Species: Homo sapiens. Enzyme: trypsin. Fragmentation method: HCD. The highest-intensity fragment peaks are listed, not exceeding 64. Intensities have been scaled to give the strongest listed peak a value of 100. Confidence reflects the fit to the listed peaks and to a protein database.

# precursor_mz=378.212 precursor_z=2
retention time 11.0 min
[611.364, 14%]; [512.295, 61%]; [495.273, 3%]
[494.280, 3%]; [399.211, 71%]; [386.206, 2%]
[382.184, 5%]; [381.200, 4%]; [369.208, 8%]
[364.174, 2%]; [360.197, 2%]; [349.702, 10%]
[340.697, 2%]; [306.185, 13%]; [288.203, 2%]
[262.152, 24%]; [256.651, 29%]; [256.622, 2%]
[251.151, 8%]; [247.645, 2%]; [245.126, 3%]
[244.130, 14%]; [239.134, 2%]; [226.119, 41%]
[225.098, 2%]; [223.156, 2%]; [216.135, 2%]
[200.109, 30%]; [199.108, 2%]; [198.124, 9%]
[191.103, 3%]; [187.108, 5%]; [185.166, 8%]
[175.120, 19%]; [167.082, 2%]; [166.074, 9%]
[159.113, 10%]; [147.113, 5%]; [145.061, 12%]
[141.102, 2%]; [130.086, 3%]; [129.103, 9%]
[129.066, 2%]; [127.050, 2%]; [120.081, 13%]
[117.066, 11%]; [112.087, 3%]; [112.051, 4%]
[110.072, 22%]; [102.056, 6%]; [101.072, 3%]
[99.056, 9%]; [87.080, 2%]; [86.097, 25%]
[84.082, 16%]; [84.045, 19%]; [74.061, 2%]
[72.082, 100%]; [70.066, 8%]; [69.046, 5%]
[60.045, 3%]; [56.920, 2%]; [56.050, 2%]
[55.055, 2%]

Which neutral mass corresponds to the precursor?
754.409 Da, the result of (m/z minus 1.00728) times 2.

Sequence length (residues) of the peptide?
7 residues.

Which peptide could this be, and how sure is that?
1. GSVLHSR, probability 99%

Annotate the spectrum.
60.045 → imm(S)
72.082 → imm(V)
86.097 → imm(L/I)
110.072 → imm(H)
112.087 → imm(R-17)
117.066 → a2
127.050 → b2-18
145.061 → b2
159.113 → internal SV-28
175.120 → y1
187.108 → internal SV
216.135 → a3
223.156 → internal LH-28
225.098 → internal HS
226.119 → b3-18
244.130 → b3
245.126 → y2-17
247.645 → y4-18^2
251.151 → internal LH
256.651 → y4^2
262.152 → y2
306.185 → y5^2
340.697 → y6-18^2
349.702 → y6^2
369.208 → prec-18^2
381.200 → y3-18
382.184 → y3-17
399.211 → y3
495.273 → y4-17
512.295 → y4
611.364 → y5